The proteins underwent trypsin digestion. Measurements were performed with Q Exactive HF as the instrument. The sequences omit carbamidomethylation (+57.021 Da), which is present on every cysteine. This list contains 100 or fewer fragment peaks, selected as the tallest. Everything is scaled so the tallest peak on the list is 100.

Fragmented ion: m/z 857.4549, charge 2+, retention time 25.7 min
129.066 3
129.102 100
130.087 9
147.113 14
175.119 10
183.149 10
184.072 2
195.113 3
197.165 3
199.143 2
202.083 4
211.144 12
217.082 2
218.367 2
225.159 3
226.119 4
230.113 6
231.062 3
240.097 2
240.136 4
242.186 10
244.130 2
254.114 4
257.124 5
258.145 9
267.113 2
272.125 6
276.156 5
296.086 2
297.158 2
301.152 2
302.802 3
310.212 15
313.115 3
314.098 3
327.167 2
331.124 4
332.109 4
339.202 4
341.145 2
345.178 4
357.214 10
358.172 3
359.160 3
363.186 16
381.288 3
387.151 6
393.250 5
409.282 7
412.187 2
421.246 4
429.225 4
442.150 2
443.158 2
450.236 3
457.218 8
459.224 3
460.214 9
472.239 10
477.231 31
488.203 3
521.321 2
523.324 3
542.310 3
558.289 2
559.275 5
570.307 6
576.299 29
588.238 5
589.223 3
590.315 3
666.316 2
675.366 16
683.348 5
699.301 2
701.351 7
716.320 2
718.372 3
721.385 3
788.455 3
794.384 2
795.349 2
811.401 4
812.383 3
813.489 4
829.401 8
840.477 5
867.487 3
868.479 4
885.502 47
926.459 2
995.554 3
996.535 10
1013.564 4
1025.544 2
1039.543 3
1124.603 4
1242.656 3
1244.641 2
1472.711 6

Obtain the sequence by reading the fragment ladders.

The uncharged mass of the precursor at m/z 857.4549 (2+) is 1712.895 Da.

From the C-terminus, the y series, with water plus one proton (19.018) as its origin:
y1 147.113: +128.095 = K
y2 276.156: +129.043 = E
y3 363.186: +87.030 = S
y4 477.231: +114.045 = N
y5 576.299: +99.068 = V
y6 675.366: +99.067 = V
y7 788.455: +113.089 = L/I
y8 885.502: +97.047 = P
y9 1013.564: +128.062 = Q
y11 1242.656: +229.092 = a gap that may be Q + T (this step gives no order)
y13 1472.711: +230.055 = a gap consistent with D + D
MH+ exceeds the last y ion by 241.19, corresponding to a gap that may be K + L/I (this step gives no order)

From a start of one proton (1.007), the b ions read from the N-terminal end:
b2 242.186: +241.179 = a gap that may be K + L/I (this step gives no order)
b3 357.214: +115.028 = D
b4 472.239: +115.025 = D
b6 701.351: +229.112 = a gap that may be Q + T (this step gives no order)
b7 829.401: +128.050 = Q
b8 926.459: +97.058 = P
b9 1039.543: +113.084 = L/I

Combined: [gap 241.179]DD[gap 229.112]QPLVVNSEK. These steps give only the mass of each gap. I and L are not distinguished.

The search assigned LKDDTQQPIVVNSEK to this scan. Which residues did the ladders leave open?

LK accounts for the 241.179 gap (calc. 241.179).
TQ accounts for the 229.112 gap (calc. 229.106).
The peptide's calculated mass is 1712.894 Da.

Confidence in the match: 99%
Assigned peaks:
y(1)+ +K: 147.11
y(2)+ +E: 276.16
y(3)+ +S: 363.19
y(4)+ +N: 477.23
y(5)+ +V: 576.30
y(6)+ +V: 675.37
y(7)+ +I: 788.46
y(8)+ +P: 885.50
y(9)+ +Q: 1013.56
y(11)+ +TQ: 1242.66
y(13)+ +DD: 1472.71
b(2)+ +LK: 242.19
b(3)+ +D: 357.21
b(4)+ +D: 472.24
b(6)+ +TQ: 701.35
b(7)+ +Q: 829.40
b(8)+ +P: 926.46
b(9)+ +I: 1039.54
y(1)-H2O+: 129.10
y(1)-NH3+: 130.09
y(2)-H2O+: 258.15
y(3)-H2O+: 345.18
y(4)-H2O+: 459.22
y(5)-H2O+: 558.29
y(5)-NH3+: 559.28
y(8)-H2O+: 867.49
y(8)-NH3+: 868.48
y(9)-H2O+: 995.55
y(9)-NH3+: 996.54
y(10)-NH3+: 1124.60
b(2)-NH3+: 225.16
b(3)-H2O+: 339.20
b(7)-H2O+: 811.40
b(7)-NH3+: 812.38
int PI-CO: 183.15
int NS-H2O: 184.07
int VV: 199.14
int NS: 202.08
int PI: 211.14
int DT: 217.08
int QP: 226.12
int TQ: 230.11
int DD: 231.06
int KD: 244.13
int QQ: 257.12
int VNS: 301.15
int PIV: 310.21
int NSE-H2O: 313.12
int DDT-H2O: 314.10
int NSE: 331.12
int DDT: 332.11
int TQQ: 358.17
int PIVV: 409.28
int PIVVN: 523.32